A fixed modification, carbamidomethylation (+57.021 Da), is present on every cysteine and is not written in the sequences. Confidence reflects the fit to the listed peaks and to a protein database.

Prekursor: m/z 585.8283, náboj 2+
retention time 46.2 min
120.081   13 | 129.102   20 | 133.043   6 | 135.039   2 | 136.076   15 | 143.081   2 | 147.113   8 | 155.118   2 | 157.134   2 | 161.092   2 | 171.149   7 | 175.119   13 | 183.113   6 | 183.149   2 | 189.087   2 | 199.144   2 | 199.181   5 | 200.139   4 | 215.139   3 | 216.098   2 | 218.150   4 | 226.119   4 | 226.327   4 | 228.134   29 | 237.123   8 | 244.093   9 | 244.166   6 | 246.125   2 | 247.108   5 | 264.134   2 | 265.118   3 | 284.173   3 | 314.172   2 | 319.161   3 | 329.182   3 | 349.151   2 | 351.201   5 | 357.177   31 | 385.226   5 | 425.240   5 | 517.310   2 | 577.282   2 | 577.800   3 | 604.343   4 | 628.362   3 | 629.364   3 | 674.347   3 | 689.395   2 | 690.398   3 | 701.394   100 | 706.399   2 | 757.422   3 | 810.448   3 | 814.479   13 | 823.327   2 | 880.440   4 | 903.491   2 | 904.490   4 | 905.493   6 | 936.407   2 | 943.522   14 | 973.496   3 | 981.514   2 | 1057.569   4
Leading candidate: LNELPSTLQR, probability 0.99
Mods: none; Elemental formula: C50H87N15O17; Precursor mass error: +1.4 ppm; Matched intensity: 54%; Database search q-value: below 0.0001; From protein: Numb-like protein (Numbl, A1L1I3); Observed mass: 1169.642 Da; Residues whose order the peaks leave open: T7-Q9
Peak identities: y6 at 701.394 | b3 at 357.177 | b2 at 228.134 | y8 at 943.522 | y7 at 814.479 | y1 at 175.119 | internal NE at 244.093 | y6++ at 351.201 | y5 at 604.343 | a2 at 200.139 | y9 at 1057.569 | internal TL at 215.139 | a3 at 329.182 | internal NE-CO at 216.098 | internal ST at 189.087 | internal ST-CO at 161.092 | y4 at 517.310

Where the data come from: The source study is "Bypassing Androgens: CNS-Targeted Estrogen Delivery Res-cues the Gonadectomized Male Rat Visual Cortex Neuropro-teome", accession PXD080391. The analysed material came from Rattus norvegicus. Recorded for this sample: strain: Brown Norway; material: visual cortex; treatment: orchiectomy. The sample was digested using trypsin. Measured on Orbitrap Exploris 480.